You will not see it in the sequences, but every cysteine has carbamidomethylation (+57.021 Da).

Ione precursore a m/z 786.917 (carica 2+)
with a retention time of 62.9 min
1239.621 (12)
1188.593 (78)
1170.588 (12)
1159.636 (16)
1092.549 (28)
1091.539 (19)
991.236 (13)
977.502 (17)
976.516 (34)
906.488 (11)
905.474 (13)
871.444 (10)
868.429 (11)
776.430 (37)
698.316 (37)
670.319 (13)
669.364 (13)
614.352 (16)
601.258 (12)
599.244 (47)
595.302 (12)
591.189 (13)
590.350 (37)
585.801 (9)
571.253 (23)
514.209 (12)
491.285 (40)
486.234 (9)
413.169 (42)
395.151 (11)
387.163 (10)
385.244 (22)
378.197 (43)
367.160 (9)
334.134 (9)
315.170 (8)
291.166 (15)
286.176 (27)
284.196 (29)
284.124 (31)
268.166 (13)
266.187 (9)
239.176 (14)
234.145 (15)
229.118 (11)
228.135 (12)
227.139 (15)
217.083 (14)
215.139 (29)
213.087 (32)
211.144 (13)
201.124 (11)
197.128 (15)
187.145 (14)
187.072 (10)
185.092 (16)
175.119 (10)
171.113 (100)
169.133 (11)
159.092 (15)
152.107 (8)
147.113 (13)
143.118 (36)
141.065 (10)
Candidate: VALTPDAEWVLSGSK
Confidence: 99%
PTMs: none
Chemical formula: C71H113N17O23
Monoisotopic mass: 1571.8195 Da
Cleavages seen: 13 of 14
Precursor neutral mass: 1571.819 Da
Termini: one end was not made by the enzyme
Order not fixed by the main ion series: V1-A2
Matched peaks: 143.118 is a2; 147.113 is y1; 159.092 is imm(W); 171.113 is b2; 185.092 is int. PD-CO; 187.072 is int. DA; 187.145 is int. LT-CO; 197.128 is int. LT-H2O; 201.124 is int. LS; 213.087 is int. PD; 215.139 is int. LT; 234.145 is y2; 266.187 is b3-H2O; 268.166 is int. ALT-H2O; 284.124 is int. PDA; 284.196 is b3; 286.176 is int. ALT; 291.166 is y3; 378.197 is y4; 385.244 is b4; 413.169 is int. PDAE; 486.234 is int. AEWV; 491.285 is y5; 585.801 is y11-H2O 2+; 590.350 is y6; 599.244 is int. PDAEW; 698.316 is int. PDAEWV; 776.430 is y7; 905.474 is y8; 976.516 is y9; 1091.539 is y10; 1170.588 is y11-H2O; 1188.593 is y11

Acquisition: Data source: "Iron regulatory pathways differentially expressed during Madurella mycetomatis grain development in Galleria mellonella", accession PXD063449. Sample species: Madurella mycetomatis. Conditions of this sample: strain: MM55; material: mycelia; treatment: iron limitation; time: 7 days; medium: iron-deplete yeast nitrogen base with glucose and glutamine, pH 6.5; extract: SDS lysate, FASP tryptic digest. Digest: trypsin. MS2 spectra: HCD, acquired on Q Exactive.